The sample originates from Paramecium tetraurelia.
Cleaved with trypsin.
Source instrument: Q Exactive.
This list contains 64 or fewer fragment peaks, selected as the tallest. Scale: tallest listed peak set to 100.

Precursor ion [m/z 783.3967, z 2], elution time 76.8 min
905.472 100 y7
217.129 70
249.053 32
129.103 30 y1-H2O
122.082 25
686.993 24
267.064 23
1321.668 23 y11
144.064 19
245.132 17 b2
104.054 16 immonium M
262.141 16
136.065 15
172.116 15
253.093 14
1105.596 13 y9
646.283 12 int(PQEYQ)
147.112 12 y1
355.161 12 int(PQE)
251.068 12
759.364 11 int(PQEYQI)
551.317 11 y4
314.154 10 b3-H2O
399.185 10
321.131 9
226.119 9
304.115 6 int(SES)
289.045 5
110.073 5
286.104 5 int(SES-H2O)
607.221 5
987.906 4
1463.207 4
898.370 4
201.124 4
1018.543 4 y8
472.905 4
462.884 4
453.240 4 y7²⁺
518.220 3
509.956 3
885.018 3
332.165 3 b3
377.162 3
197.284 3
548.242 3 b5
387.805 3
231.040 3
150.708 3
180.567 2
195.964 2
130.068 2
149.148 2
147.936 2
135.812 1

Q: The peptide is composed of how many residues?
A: 13 residues long.

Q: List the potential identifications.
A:
1. MISESLPQEYQIK | 0.99

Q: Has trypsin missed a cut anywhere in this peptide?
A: No, none.